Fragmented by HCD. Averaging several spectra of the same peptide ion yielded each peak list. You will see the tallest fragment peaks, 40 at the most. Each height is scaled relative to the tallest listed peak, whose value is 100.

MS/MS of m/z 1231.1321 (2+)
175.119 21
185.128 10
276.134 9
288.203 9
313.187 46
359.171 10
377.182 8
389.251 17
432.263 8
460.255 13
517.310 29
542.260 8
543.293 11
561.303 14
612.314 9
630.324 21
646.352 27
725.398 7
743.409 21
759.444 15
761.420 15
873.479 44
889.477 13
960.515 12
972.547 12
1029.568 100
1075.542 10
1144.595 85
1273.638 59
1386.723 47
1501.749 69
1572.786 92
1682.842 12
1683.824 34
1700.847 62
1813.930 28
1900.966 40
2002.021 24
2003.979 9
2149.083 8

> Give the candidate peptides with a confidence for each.
LAQFTSLQADLEN(deam)GVNLEQTIR
Probability correct: 99%

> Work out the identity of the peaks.
y9 (1029.568), y14 (1572.786), y10 (1144.595), y13 (1501.749), y15 (1700.847), y11 (1273.638), y12 (1386.723), b3 (313.187), y7 (873.479), y17 (1900.966), y15-NH3 (1683.824), y4 (517.310), y16 (1813.930), y5 (646.352), y18 (2002.021), y1 (175.119), b6-H2O (630.324), b7-H2O (743.409), y3 (389.251), b7 (761.420), b5 (561.303), b8 (889.477), b4 (460.255), y15-H2O (1682.842), y8 (972.547), b9 (960.515), b5-H2O (543.293), internal QFT-H2O (359.171), b10 (1075.542), b2 (185.128), internal QF (276.134), y2 (288.203), y19 (2149.083), a4 (432.263), internal QFT (377.182)

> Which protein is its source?
Formate acetyltransferase 1 (pflB, P09373), residues 198 to 219.

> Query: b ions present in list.
b2, b3, b4, b5, b7, b8, b9 and b10.